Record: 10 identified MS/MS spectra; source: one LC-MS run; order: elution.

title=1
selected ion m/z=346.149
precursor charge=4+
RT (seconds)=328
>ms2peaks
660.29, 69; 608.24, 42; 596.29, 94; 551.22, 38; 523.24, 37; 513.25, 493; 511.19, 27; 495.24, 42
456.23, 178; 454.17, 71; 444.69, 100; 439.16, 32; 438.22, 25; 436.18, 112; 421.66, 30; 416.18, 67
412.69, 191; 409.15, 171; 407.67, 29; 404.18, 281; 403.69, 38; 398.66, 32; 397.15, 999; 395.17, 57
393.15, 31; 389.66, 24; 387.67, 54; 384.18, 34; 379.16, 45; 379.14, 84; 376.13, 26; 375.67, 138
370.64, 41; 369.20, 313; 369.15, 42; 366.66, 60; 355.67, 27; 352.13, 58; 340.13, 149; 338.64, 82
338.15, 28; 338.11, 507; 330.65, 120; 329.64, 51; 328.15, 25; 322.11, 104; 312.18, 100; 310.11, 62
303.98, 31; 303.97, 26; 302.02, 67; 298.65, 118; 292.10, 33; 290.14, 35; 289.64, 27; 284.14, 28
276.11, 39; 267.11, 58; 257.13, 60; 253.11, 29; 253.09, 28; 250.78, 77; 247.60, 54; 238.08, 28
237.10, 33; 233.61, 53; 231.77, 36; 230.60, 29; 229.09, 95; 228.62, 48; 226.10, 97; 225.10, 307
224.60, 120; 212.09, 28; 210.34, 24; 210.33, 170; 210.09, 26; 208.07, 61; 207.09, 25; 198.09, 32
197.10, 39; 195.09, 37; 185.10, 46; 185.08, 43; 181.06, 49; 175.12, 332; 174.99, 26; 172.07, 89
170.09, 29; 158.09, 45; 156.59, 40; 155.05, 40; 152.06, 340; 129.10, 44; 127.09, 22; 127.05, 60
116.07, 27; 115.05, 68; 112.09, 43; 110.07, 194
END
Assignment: SHDGPGGNM(ox)GSGHR
Confidence: confident
Alternatives: none in contention
Intensity explained: 60% | From protein: Serine/threonine-protein phosphatase 1 regulatory subunit 10 (Ppp1r10, Q80W00) | Stretches of unproven order: S1-H2
Explained peaks: y1 at 175.12; y2 at 312.18; y2²⁺ at 156.59; y3 at 369.20; y3²⁺ at 185.10; y4 at 456.23; y4²⁺ at 228.62; y5 at 513.25; y5²⁺ at 257.13; y6 at 660.29; y6²⁺ at 330.65; y7²⁺ at 387.67; y8²⁺ at 416.18; y9²⁺ at 444.69; b2 at 225.10; b3 at 340.13; b4 at 397.15; b5²⁺ at 247.60; b6 at 551.22; b6²⁺ at 276.11; b7 at 608.24; y1-NH3 at 158.09; y4-H2O at 438.22; y5-H2O at 495.24; y6-CH4SO at 596.29; y6-CH4SO²⁺ at 298.65; y7-CH4SO²⁺ at 355.67; y7-NH3²⁺ at 379.16; y8-CH4SO²⁺ at 384.18; y8-NH3²⁺ at 407.67; y9-CH4SO²⁺ at 412.69; y9-NH3²⁺ at 436.18; b2-H2O at 207.09; b3-H2O at 322.11; b4-H2O at 379.14; b6-H2O²⁺ at 267.11; a2 at 197.10; a4 at 369.15; GG internal at 115.05; GN internal at 172.07; GH internal at 195.09; GGN internal at 229.09; HD internal at 253.09; HDG internal at 310.11; GGNM(ox) internal at 376.13; Imm-H at 110.07; Imm-R-NH3 at 112.09

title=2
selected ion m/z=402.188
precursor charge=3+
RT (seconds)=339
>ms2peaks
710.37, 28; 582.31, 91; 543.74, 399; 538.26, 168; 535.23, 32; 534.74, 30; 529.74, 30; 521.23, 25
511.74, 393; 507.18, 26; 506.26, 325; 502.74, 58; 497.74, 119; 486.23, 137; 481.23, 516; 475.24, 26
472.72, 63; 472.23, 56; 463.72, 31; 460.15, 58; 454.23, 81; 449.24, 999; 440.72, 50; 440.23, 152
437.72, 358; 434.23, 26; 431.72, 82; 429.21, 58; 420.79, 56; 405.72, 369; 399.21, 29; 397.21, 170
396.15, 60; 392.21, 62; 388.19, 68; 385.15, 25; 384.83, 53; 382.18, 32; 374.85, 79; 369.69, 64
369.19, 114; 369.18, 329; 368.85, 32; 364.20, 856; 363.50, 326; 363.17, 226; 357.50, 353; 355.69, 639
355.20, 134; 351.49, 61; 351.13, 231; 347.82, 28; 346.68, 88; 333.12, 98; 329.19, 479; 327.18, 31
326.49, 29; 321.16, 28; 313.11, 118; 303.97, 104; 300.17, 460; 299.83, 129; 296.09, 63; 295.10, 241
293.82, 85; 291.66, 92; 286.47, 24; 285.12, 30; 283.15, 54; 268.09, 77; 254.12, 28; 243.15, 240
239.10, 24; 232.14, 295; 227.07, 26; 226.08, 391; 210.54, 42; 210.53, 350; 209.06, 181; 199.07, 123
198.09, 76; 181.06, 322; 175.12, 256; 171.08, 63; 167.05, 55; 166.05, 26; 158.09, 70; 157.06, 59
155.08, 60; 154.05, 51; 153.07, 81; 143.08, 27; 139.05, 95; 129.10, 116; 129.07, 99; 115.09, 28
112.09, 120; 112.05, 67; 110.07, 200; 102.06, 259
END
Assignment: ENSM(ox)QNRPGR
Confidence: confident
Alternatives: none in contention
Intensity explained: 50% | From protein: Tudor domain-containing protein 3 (Tdrd3, Q91W18) | Stretches of unproven order: none
Explained peaks: y1 at 175.12; y2 at 232.14; y3 at 329.19; y4²⁺ at 243.15; y5²⁺ at 300.17; y6²⁺ at 364.20; y7²⁺ at 437.72; y8²⁺ at 481.23; y8³⁺ at 321.16; y9²⁺ at 538.26; y1-NH3 at 158.09; y5-NH3 at 582.31; y5-NH3²⁺ at 291.66; y6-NH3 at 710.37; y6-NH3²⁺ at 355.69; y7-CH4SO²⁺ at 405.72; y7-NH3²⁺ at 429.21; y8-CH4SO²⁺ at 449.24; y8-H2O²⁺ at 472.23; y8-NH3²⁺ at 472.72; y9-CH4SO²⁺ at 506.26; y9-NH3²⁺ at 529.74; b2-H2O at 226.08; b2-NH3 at 227.07; b3-H2O at 313.11; b4-H2O at 460.15; a1 at 102.06; QNR internal at 399.21; Imm-R-NH3 at 112.09

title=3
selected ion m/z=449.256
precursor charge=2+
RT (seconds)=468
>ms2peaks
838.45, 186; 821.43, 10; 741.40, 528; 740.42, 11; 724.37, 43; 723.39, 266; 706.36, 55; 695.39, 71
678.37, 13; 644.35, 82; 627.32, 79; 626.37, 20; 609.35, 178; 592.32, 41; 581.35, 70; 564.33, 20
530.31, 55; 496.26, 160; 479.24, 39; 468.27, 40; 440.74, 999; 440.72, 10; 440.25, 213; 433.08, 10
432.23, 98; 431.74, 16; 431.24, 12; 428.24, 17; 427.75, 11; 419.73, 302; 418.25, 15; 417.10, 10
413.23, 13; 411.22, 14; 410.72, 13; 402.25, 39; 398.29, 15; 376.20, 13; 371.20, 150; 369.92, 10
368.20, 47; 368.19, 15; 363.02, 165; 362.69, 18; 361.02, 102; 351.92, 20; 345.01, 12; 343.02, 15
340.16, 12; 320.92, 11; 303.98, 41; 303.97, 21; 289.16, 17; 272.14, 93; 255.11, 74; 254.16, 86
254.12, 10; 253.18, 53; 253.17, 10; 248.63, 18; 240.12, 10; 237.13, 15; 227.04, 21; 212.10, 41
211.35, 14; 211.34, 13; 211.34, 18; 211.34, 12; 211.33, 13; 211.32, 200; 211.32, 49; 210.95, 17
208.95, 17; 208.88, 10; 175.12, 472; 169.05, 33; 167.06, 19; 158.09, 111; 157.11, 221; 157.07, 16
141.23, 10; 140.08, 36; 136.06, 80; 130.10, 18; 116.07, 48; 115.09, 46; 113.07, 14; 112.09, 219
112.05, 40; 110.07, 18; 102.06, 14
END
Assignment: RPNQLNR
Confidence: confident
Alternatives: none in contention
Intensity explained: 67% | From protein: UAP56-interacting factor (Fyttd1, Q91Z49) | Stretches of unproven order: none
Explained peaks: y1 at 175.12; y2 at 289.16; y3 at 402.25; y4 at 530.31; y5 at 644.35; y6 at 741.40; y6²⁺ at 371.20; b2 at 254.16; b3 at 368.20; b4 at 496.26; b4²⁺ at 248.63; b5 at 609.35; b6 at 723.39; y1-H2O at 157.11; y1-NH3 at 158.09; y2-NH3 at 272.14; y5-NH3 at 627.32; y6-NH3 at 724.37; y6-NH3²⁺ at 362.69; b2-NH3 at 237.13; b4-NH3 at 479.24; b4-NH3²⁺ at 240.12; b5-NH3 at 592.32; b6-NH3 at 706.36; a4 at 468.27; a5 at 581.35; a6 at 695.39; p-H2O²⁺ at 440.25; p-NH3²⁺ at 440.74; PN internal at 212.10; PNQ internal at 340.16; Imm-R-NH3 at 112.09

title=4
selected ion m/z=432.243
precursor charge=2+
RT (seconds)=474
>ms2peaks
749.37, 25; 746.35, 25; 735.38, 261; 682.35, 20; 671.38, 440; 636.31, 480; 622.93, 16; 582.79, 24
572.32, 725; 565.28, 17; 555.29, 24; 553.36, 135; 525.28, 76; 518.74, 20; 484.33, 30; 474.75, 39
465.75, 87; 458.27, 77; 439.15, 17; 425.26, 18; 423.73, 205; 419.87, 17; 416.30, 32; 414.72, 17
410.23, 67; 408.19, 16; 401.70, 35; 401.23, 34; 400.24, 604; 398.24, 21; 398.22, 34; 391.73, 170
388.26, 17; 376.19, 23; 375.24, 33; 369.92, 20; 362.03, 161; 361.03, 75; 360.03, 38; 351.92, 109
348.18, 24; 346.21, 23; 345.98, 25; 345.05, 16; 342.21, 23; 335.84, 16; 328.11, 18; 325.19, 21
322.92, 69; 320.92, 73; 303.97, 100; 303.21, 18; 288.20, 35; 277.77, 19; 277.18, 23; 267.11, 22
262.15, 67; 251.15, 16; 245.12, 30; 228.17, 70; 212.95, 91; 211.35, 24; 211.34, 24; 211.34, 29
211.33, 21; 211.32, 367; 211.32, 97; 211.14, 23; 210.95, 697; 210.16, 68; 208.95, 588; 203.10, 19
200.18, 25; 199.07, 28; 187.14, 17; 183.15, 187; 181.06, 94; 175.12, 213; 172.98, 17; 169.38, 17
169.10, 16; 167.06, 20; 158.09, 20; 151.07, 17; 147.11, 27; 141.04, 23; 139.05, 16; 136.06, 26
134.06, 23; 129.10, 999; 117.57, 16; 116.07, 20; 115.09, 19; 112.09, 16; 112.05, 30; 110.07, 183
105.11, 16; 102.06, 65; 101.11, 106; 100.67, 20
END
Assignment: KVNM(ox)ISR
Confidence: confident
Alternatives: none in contention
Intensity explained: 37% | From protein: La-related protein 1 (Larp1, Q6ZQ58) | Stretches of unproven order: none
Explained peaks: y1 at 175.12; y2 at 262.15; y3 at 375.24; y5 at 636.31; y6 at 735.38; b2 at 228.17; b3 at 342.21; y1-NH3 at 158.09; y4-CH4SO at 458.27; y5-CH4SO at 572.32; y6-CH4SO at 671.38; b2-H2O at 210.16; b2-NH3 at 211.14; b3-NH3 at 325.19; a1 at 101.11; a2 at 200.18; p-CH4SO²⁺ at 400.24; p-NH3²⁺ at 423.73; Imm-R-NH3 at 112.09

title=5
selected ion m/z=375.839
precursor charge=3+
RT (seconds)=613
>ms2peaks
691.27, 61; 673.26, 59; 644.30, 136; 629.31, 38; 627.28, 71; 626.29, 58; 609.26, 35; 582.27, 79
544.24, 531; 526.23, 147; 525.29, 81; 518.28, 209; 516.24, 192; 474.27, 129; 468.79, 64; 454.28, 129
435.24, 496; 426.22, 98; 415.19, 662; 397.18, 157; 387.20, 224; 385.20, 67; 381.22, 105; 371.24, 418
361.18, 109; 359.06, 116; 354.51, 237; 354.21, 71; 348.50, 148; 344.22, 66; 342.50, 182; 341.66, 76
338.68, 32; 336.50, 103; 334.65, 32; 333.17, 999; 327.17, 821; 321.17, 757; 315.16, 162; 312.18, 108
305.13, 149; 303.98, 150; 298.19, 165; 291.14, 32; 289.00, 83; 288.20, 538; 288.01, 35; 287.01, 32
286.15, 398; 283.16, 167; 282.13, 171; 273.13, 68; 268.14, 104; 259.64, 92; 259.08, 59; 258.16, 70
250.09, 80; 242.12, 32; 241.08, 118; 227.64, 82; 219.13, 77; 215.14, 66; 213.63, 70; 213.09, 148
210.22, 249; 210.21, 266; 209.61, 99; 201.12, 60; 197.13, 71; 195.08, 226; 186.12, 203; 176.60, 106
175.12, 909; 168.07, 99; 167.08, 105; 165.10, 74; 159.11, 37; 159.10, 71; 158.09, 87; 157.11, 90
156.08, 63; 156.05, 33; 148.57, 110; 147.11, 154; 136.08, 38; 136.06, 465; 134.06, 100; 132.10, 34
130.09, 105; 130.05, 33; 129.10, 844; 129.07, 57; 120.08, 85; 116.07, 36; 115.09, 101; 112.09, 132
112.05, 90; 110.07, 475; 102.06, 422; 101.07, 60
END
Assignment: REEEM(ox)M(ox)IR
Confidence: confident
Alternatives: none in contention
Intensity explained: 37% | From protein: Splicing factor, proline- and glutamine-rich (Sfpq, Q8VIJ6) | Stretches of unproven order: R1-E2
Explained peaks: y1 at 175.12; y2 at 288.20; y3 at 435.24; y4 at 582.27; b2 at 286.15; b3 at 415.19; b4 at 544.24; b5 at 691.27; y1-H2O at 157.11; y1-NH3 at 158.09; y3-CH4SO at 371.24; y3-NH3²⁺ at 209.61; y4-CH4SO at 518.28; b2-H2O at 268.14; b3-H2O at 397.18; b4-H2O at 526.23; b5-CH4SO at 627.28; b5-H2O at 673.26; a2 at 258.16; a3 at 387.20; a4 at 516.24; p-CH4SO³⁺ at 354.51; Imm-E at 102.06; Imm-R-NH3 at 112.09

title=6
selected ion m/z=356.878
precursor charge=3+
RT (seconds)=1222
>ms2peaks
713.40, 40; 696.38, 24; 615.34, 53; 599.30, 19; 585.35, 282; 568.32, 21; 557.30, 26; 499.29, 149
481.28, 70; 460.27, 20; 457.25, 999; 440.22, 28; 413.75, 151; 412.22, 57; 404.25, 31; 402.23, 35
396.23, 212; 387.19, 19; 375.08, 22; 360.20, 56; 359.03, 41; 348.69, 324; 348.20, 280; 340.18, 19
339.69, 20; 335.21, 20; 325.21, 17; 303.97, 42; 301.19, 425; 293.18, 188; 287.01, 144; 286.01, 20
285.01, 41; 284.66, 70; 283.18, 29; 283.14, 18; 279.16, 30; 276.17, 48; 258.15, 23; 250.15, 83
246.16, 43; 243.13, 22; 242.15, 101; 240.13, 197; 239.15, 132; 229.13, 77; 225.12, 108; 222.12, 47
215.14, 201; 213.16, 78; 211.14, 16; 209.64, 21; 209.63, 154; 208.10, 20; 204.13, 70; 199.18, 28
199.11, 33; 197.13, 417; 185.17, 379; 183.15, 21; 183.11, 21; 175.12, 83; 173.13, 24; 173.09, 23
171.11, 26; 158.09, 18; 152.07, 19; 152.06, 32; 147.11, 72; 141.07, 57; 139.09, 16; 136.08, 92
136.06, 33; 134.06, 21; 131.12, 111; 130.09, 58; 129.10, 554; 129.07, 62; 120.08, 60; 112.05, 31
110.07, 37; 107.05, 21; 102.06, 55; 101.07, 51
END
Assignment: ELLQKPNAR
Confidence: confident
Alternatives: none in contention
Intensity explained: 37% | From protein: Metabotropic glutamate receptor 3 (Grm3, Q9QYS2) | Stretches of unproven order: E1-L2
Explained peaks: y1 at 175.12; y2 at 246.16; y3 at 360.20; y4 at 457.25; y4²⁺ at 229.13; y5 at 585.35; y5²⁺ at 293.18; y6 at 713.40; y7²⁺ at 413.75; y7³⁺ at 276.17; b2 at 243.13; y1-NH3 at 158.09; y4-NH3 at 440.22; y5-NH3 at 568.32; y5-NH3²⁺ at 284.66; y6-NH3 at 696.38; y6-NH3²⁺ at 348.69; b2-H2O at 225.12; a1 at 102.06; a2 at 215.14; PNA internal at 283.14; Imm-Q at 101.07

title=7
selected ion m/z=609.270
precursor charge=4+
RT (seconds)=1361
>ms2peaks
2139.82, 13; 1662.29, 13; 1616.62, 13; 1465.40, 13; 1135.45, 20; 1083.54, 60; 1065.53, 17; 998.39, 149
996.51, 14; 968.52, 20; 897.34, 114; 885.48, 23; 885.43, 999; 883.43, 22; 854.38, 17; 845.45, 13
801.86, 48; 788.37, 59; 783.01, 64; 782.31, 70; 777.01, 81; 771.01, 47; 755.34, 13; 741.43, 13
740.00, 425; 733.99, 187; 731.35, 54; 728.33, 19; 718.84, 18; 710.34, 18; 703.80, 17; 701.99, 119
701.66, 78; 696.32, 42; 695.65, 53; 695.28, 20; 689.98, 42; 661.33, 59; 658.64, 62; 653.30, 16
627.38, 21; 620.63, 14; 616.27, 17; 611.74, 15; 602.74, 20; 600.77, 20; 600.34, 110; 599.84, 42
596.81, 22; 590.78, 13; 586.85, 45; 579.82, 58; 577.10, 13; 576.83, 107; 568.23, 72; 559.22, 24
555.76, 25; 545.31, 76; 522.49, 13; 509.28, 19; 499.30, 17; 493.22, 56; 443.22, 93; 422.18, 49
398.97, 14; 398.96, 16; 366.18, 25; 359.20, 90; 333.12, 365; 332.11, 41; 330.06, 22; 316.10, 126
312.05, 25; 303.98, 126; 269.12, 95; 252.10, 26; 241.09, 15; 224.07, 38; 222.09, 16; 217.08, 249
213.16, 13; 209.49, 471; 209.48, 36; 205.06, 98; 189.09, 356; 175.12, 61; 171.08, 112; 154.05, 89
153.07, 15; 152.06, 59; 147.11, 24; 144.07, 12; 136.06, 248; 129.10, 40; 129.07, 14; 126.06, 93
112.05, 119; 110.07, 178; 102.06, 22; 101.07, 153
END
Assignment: SEDENTRPVAISHTDSSDASC(cam)R
Confidence: confident
Alternatives: none in contention
Intensity explained: 31% | From protein: Transcriptional repressor NF-X1 (Nfx1, B1AY10) | Stretches of unproven order: T6-R7, P8-V9, A10-I11, S17-D18, S20-C21
Explained peaks: y1 at 175.12; y3 at 422.18; y4 at 493.22; y6 at 695.28; y7 at 782.31; y8 at 897.34; y9 at 998.39; y10 at 1135.45; y10²⁺ at 568.23; y11²⁺ at 611.74; y13²⁺ at 703.80; y15²⁺ at 801.86; y17³⁺ at 620.63; y18³⁺ at 658.64; y19³⁺ at 701.66; y20³⁺ at 740.00; y21³⁺ at 783.01; b2 at 217.08; b3 at 332.11; b13²⁺ at 718.84; y10-H2O²⁺ at 559.22; y11-H2O²⁺ at 602.74; a2 at 189.09; Imm-E at 102.06; Imm-H at 110.07; y19³⁺+i at 701.99

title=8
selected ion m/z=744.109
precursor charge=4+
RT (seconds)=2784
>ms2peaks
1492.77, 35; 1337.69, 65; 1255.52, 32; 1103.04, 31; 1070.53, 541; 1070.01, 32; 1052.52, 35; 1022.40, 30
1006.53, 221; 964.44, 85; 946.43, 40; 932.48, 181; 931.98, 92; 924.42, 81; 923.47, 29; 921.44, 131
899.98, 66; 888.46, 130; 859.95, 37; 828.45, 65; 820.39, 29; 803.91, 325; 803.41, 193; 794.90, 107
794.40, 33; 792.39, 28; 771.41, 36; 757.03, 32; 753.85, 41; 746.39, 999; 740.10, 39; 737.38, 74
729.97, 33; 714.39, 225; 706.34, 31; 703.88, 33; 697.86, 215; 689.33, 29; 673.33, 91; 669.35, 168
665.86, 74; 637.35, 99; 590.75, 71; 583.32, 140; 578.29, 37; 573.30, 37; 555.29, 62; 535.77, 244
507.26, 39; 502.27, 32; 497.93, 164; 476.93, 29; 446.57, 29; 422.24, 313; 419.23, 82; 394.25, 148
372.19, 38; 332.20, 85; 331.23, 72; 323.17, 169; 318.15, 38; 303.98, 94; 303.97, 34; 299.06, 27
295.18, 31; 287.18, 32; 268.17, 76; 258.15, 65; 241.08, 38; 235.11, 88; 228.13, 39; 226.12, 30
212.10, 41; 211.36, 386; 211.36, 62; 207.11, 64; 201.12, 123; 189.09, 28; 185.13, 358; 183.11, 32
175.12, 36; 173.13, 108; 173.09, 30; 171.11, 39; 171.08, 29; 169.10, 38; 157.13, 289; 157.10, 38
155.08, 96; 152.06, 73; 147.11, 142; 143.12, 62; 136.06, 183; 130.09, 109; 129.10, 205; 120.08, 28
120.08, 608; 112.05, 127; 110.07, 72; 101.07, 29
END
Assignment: LAFSTADSGGGM(ox)SGLNPGPAVPM(ox)KDHDAIK
Confidence: confident
Alternatives: none in contention
Intensity explained: 75% | From protein: CUGBP Elav-like family member 6 (Celf6, Q7TN33) | Stretches of unproven order: L1-A2, T5-D7, S8-G11, P19-V21, P22-D25, H26-D27, A28-I29
Explained peaks: y1 at 147.11; y3 at 331.23; y5 at 583.32; y9 at 1070.53; y9²⁺ at 535.77; y12 at 1337.69; y12²⁺ at 669.35; y12³⁺ at 446.57; y13²⁺ at 697.86; y14²⁺ at 746.39; y14³⁺ at 497.93; y15²⁺ at 803.41; y16²⁺ at 859.95; y17²⁺ at 888.46; y18²⁺ at 931.98; b2 at 185.13; b3 at 332.20; b4 at 419.23; b7 at 706.34; b11 at 964.44; b14 at 1255.52; y1-H2O at 129.10; y1-NH3 at 130.09; y9-CH4SO at 1006.53; y9-H2O at 1052.52; y12-CH4SO²⁺ at 637.35; y13-CH4SO²⁺ at 665.86; y14-CH4SO²⁺ at 714.39; y14-H2O²⁺ at 737.38; y15-CH4SO²⁺ at 771.41; y15-H2O²⁺ at 794.40; y15-NH3²⁺ at 794.90; y18-CH4SO²⁺ at 899.98; y18-NH3²⁺ at 923.47; b5-H2O at 502.27; b6-H2O at 573.30; b11-H2O at 946.43; a2 at 157.13; GL-CO internal at 143.12; PG internal at 155.08; PA internal at 169.10; ST-H2O internal at 171.08; GL internal at 171.11; TA internal at 173.09; ST internal at 189.09; FS-CO internal at 207.11; NP internal at 212.10; GPA internal at 226.12; LN internal at 228.13; FS internal at 235.11; SGL internal at 258.15; PAV internal at 268.17; PGPA internal at 323.17; SGLN internal at 372.19; PGPAV internal at 422.24; Imm-H at 110.07; Imm-F at 120.08; y15²⁺+i at 803.91; y18²⁺+i at 932.48

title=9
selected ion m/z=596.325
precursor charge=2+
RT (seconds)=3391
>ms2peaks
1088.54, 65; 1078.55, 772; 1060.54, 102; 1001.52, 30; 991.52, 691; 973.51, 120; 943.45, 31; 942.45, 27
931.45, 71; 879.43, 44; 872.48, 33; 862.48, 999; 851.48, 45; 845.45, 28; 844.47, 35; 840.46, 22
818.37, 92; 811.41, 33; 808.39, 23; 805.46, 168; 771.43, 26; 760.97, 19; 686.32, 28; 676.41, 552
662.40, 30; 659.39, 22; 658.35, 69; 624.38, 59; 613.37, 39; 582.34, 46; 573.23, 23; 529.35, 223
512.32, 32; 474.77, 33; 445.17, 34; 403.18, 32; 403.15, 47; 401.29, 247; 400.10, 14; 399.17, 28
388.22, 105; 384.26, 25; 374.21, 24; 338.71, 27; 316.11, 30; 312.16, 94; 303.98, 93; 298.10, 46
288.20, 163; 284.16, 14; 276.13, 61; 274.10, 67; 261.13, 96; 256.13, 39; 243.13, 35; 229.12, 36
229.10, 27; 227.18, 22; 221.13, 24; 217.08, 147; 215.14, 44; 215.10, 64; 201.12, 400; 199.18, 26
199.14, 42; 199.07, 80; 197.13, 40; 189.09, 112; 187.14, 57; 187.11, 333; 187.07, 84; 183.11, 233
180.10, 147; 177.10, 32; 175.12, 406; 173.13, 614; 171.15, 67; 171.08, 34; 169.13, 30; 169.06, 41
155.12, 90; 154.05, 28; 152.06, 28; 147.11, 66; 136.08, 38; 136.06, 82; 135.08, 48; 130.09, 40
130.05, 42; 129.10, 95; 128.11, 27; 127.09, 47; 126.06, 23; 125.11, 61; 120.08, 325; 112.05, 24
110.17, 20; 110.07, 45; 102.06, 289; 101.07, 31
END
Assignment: LSEGEFQLIR
Confidence: confident
Alternatives: none in contention
Intensity explained: 70% | From protein: Protein OSCP1 (Oscp1, Q8BHW2) | Stretches of unproven order: none
Explained peaks: y1 at 175.12; y2 at 288.20; y3 at 401.29; y4 at 529.35; y5 at 676.41; y5²⁺ at 338.71; y6 at 805.46; y7 at 862.48; y8 at 991.52; y9 at 1078.55; b2 at 201.12; y3-NH3 at 384.26; y4-NH3 at 512.32; y5-NH3 at 659.39; y7-H2O at 844.47; y7-NH3 at 845.45; y8-H2O at 973.51; y9-H2O at 1060.54; b2-H2O at 183.11; b3-H2O at 312.16; a2 at 173.13; EG-H2O internal at 169.06; EG internal at 187.07; SE-CO internal at 189.09; SE-H2O internal at 199.07; LI-CO internal at 199.18; SE internal at 217.08; LI internal at 227.18; SEG internal at 274.10; FQ internal at 276.13; EGE-H2O internal at 298.10; EGE internal at 316.11; SEGE internal at 403.15; Imm-Q at 101.07; Imm-E at 102.06; Imm-F at 120.08

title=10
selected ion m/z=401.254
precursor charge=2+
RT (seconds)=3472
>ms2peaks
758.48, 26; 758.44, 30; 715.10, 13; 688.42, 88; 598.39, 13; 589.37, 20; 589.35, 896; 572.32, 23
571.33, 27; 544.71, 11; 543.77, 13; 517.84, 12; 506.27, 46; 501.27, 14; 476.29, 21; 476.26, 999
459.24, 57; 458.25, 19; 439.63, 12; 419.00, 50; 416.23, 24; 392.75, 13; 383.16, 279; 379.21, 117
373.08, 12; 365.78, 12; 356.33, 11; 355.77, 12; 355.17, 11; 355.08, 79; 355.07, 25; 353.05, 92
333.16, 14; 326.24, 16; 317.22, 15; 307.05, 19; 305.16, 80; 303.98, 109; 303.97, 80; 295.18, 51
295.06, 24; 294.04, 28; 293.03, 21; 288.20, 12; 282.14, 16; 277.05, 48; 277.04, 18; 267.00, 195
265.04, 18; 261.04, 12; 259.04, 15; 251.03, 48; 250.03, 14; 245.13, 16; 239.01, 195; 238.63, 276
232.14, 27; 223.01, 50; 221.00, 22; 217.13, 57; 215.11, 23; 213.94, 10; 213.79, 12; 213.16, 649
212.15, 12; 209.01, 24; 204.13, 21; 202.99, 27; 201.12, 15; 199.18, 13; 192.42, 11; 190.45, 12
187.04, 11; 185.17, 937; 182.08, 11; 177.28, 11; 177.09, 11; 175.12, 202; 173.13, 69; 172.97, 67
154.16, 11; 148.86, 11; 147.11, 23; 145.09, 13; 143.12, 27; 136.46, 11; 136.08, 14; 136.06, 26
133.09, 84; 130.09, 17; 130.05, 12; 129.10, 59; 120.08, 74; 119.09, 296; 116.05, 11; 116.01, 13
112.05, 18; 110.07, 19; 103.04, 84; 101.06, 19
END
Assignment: LVLPFGR
Confidence: confident
Alternatives: none in contention
Intensity explained: 60% | From protein: Fas-activated serine/threonine kinase (Fastk, Q9JIX9) | Stretches of unproven order: none
Explained peaks: y1 at 175.12; y2 at 232.14; y3 at 379.21; y4 at 476.26; y4²⁺ at 238.63; y5 at 589.35; y5²⁺ at 295.18; y6 at 688.42; b2 at 213.16; b3 at 326.24; y2-NH3 at 215.11; y4-H2O at 458.25; y4-NH3 at 459.24; y5-NH3 at 572.32; a2 at 185.17; PF-CO internal at 217.13; PF internal at 245.13; Imm-F at 120.08

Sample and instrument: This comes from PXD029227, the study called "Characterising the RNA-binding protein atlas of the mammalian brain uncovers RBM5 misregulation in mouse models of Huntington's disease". Organism of origin: Mus musculus. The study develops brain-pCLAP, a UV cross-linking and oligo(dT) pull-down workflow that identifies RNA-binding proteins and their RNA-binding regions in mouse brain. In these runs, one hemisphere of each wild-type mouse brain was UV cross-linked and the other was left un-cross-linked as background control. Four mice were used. Sample conditions: material: brain hemisphere dissociated cells; genotype: wild type (R6/2 littermate); treatment: UV cross-linked (254 nm); extract: oligo(dT) pull-down of RNA-bound peptides; method: Q Exactive HF, C18 nanoLC, DDA. Protease used: trypsin. Fragmentation = HCD.